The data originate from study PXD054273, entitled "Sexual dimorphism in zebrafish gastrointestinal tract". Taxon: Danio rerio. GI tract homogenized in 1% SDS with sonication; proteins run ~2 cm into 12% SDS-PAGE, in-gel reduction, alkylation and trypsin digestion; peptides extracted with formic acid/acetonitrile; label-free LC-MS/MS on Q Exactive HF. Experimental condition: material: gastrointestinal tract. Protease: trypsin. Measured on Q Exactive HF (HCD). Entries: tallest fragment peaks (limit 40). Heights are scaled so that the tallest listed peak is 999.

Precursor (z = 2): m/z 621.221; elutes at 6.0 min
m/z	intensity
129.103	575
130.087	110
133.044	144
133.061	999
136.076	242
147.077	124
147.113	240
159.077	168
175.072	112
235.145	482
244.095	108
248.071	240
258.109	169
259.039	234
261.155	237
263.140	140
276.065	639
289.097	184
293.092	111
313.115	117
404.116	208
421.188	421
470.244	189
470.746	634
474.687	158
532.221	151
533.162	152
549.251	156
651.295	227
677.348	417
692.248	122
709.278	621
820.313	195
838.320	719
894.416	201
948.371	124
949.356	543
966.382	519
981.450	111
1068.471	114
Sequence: DC[+57.0215]QEC[+57.0215]QC[+57.0215]NK
ID confidence: 99%
Theoretical neutral mass: 1240.4271 Da | Explained intensity: 57% | Protein match: Laminin alpha 4 (lama4, Q2TJF5) | Protein positions: 205-213
Identified fragments: 838.320 is y6; 276.065 is b2; 709.278 is y5; 129.103 is y1-H2O; 949.356 is y7-NH3; 966.382 is y7; 421.188 is y3; 147.113 is y1; 248.071 is a2; 261.155 is y2; 820.313 is y6-H2O; 289.097 is internal C[+57.0215]Q; 258.109 is internal QE; 474.687 is y7-H2O²⁺; 549.251 is y4; 533.162 is b4; 532.221 is y4-NH3; 133.044 is imm. C(cam); 948.371 is y7-H2O; 692.248 is y5-NH3; 130.087 is y1-NH3